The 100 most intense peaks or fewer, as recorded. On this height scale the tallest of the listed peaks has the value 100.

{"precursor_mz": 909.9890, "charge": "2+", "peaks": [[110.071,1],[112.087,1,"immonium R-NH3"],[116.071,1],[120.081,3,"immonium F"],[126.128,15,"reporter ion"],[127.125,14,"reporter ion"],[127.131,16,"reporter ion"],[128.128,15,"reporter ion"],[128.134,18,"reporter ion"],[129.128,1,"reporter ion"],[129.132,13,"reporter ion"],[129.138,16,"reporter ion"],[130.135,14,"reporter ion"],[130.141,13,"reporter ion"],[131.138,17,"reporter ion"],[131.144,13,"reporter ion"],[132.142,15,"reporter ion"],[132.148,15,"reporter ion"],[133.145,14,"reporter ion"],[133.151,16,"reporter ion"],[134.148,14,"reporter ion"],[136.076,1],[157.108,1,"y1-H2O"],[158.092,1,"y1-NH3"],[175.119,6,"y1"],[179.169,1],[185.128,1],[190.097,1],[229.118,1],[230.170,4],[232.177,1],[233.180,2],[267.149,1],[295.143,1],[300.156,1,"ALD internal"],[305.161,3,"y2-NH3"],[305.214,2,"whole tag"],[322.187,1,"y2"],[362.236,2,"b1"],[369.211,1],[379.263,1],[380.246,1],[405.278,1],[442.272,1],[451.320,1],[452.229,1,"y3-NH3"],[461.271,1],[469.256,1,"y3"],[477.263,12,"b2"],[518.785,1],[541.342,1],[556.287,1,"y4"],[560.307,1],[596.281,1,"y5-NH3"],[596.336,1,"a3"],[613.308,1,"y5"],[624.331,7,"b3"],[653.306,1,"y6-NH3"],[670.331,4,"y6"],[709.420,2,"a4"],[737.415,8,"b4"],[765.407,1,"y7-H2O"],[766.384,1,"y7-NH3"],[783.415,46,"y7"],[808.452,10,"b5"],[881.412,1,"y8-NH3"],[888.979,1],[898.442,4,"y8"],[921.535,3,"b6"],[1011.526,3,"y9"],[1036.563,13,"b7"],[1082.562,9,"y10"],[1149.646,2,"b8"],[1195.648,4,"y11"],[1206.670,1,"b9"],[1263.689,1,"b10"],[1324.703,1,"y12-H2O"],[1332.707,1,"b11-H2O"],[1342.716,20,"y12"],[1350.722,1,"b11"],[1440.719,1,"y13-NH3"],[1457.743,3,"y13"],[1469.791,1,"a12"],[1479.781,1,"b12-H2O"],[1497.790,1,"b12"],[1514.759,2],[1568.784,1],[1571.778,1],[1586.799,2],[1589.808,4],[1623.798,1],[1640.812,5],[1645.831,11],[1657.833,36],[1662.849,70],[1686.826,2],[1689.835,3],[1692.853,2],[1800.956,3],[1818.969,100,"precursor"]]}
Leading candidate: (tmtpro)-GDFIALDLGGSFFR, probability 0.99
Calculated monoisotopic mass: 1817.9637 Da; Precursor mass error: -0.1 ppm; Matched intensity: 77%; Bonds covered: 13 of 13; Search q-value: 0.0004; From protein: hexokinase (HK1, A0A9F2KVR1); Location: 78-91; Protein's organism: Python bivittatus; Neutral mass: 1817.963 Da

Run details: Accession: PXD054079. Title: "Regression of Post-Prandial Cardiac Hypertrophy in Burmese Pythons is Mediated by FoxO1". Species of origin: Python bivittatus. Experimental condition: material: heart ventricle tissue; mixed: pooled feeding timepoints (TMT multiplex). Cleaved with trypsin. The instrument was Q Exactive HF-X. Where isotope peaks gave a fragment's charge, it was converted to its singly charged m/z.